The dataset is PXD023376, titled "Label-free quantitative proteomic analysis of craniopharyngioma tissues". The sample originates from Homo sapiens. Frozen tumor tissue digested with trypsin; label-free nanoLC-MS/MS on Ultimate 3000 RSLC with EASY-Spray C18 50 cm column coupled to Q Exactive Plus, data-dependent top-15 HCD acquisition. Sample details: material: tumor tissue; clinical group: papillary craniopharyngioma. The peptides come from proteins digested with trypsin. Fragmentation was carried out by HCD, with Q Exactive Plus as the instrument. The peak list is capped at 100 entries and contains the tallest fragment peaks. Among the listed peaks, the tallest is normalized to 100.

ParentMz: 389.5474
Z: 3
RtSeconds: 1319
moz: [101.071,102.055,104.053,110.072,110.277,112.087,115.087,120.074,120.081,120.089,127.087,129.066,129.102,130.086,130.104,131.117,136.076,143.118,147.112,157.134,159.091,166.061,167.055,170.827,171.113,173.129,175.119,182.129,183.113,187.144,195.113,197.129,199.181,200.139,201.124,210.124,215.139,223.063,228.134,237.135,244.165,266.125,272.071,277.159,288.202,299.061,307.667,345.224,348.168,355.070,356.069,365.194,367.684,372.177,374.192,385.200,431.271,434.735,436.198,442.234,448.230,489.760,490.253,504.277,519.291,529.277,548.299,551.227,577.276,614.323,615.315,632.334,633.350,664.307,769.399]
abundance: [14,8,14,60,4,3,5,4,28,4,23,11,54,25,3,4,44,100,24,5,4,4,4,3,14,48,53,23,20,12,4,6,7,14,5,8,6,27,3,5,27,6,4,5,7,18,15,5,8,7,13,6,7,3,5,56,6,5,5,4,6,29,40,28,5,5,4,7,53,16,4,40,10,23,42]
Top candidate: AVQVHQDTLR
Assignment confidence: confident
Other contenders: none
Mods: none | Calculated monoisotopic mass: 1165.6204 Da | Precursor error: +0.0 ppm | Cleavages seen: 8 of 9 | Measured neutral mass: 1165.620 Da | Residues the ladder does not order: D7-T8
Identified fragments: 143.118 a2+ | 110.072 H immonium | 385.200 y6++ | 175.119 y1+ | 769.399 y6+ | 632.334 y5+ | 490.253 y8-NH3++ | 489.760 y8-H2O++ | 504.277 y4+ | 614.323 y5-H2O+ | 307.667 y5-H2O++ | 171.113 b2+ | 101.071 Q immonium | 200.139 internal-VQ-CO | 187.144 internal-TL-CO | 288.202 y2+ | 365.194 internal-QVH | 197.129 internal-TL-H2O | 215.139 internal-TL | 266.125 internal-HQ | 434.735 y7++ | 237.135 internal-VH | 548.299 y9++ | 615.315 y5-NH3+ | 228.134 internal-VQ | 112.087 R-NH3 immonium